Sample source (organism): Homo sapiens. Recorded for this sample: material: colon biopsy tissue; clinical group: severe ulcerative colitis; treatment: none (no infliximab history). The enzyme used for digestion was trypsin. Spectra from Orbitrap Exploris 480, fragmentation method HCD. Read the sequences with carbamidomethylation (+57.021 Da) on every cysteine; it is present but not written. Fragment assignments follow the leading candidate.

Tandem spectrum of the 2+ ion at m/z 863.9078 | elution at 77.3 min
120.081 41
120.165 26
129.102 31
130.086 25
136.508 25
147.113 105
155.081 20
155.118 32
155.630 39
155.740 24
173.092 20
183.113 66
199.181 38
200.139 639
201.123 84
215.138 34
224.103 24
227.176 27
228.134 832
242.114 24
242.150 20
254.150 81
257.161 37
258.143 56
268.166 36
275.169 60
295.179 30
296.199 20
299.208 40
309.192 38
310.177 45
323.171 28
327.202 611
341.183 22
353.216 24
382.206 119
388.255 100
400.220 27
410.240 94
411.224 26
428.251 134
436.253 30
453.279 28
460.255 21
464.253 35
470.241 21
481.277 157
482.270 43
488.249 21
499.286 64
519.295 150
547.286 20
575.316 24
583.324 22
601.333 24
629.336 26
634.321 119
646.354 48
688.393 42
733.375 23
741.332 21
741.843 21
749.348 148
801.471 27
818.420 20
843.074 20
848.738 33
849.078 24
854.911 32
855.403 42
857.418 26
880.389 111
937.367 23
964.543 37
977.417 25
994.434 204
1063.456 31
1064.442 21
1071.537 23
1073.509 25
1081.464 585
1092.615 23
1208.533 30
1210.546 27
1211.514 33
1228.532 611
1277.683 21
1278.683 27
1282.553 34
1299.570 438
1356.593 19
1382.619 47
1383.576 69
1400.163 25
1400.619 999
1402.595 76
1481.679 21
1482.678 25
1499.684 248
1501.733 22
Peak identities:
m/z 1400.619: y12
m/z 228.134: b2
m/z 200.139: a2
m/z 1228.532: y10
m/z 327.202: b3
m/z 1081.464: y9
m/z 1299.570: y11
m/z 1499.684: y13
m/z 994.434: y8
m/z 481.277: b5-H2O
m/z 519.295: y4
m/z 749.348: y6
m/z 428.251: b4
m/z 634.321: y5
m/z 880.389: y7
m/z 147.113: y1
m/z 388.255: y3
m/z 410.240: b4-H2O
m/z 201.123: internal VT
m/z 183.113: internal VT-H2O
m/z 499.286: b5
m/z 275.169: y2
m/z 258.143: y2-NH3
m/z 646.354: b6
m/z 310.177: b3-NH3
m/z 855.403: prec-NH3++
m/z 120.081: imm(F)
m/z 299.208: a3
m/z 309.192: b3-H2O
m/z 257.161: y2-H2O
m/z 1282.553: y11-NH3
m/z 1211.514: y10-NH3
m/z 854.911: prec-H2O++
m/z 129.102: y1-H2O
m/z 1063.456: y9-H2O
m/z 1208.533: b11
m/z 411.224: b4-NH3
m/z 1482.678: y13-H2O M+1
m/z 130.086: y1-NH3
m/z 1481.679: y13-H2O
m/z 1064.442: y9-NH3
m/z 173.092: internal TA
m/z 155.081: internal TA-H2O
m/z 242.150: internal LQ
Candidate: NLVTAFSNMDDMLQK (high, 99%)
Modified residues: none
Explained intensity: 81%
Bond coverage: 13 of 14
Protein: Collagen alpha-1(XV) chain (COL15A1, P39059)
Position in protein: 1133-1147
Organism: Homo sapiens
Residues the ladder does not order: N1-L2